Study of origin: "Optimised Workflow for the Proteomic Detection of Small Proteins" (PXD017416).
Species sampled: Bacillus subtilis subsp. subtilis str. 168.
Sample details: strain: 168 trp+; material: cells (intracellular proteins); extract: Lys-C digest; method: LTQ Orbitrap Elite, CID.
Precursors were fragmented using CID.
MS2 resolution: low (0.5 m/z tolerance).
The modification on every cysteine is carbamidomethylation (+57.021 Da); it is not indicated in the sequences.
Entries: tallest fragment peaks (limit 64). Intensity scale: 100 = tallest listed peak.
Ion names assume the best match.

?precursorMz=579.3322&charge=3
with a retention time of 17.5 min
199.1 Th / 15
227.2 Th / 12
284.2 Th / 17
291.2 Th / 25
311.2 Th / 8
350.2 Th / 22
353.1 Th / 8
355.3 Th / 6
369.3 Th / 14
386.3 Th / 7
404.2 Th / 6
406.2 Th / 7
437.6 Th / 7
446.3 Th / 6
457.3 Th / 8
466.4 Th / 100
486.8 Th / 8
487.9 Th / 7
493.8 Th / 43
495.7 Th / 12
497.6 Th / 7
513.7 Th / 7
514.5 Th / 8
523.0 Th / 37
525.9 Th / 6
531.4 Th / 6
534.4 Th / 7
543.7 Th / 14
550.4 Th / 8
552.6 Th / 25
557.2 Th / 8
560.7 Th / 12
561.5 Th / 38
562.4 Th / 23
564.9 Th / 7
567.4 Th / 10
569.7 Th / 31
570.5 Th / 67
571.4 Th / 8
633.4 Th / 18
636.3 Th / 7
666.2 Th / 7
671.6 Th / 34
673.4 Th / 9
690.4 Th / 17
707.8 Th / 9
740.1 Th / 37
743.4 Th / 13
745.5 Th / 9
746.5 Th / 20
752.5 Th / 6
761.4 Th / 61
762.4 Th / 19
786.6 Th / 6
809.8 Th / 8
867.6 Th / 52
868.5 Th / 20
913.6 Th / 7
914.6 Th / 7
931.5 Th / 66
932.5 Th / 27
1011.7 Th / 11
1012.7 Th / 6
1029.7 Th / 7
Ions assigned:
y4: 406.2
b9 2+: 446.3
b5: 466.4
b10-H2O 2+: 486.8
y14 3+: 493.8
y5: 534.4
b11 2+: 552.6
y6: 633.4
y12 2+: 636.3
b13 2+: 666.2
y13 2+: 671.6
y14 2+: 740.1
y7: 746.5
b16-H2O 2+: 786.6
Interpretation: SGIHARPATVLVQTASK (near certain)
Mods: none | Calculated mass: 1734.9741 Da | Error: +0.4 ppm | Intensity explained: 28% | Bond coverage: 8 of 16 | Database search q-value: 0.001 | Source protein: Phosphocarrier protein HPr (ptsH, P08877) | Neutral mass: 1734.975 Da | Peptide ends: one end was not made by the enzyme | Residues the ladder does not order: S1-I3, R6-T9, T14-K17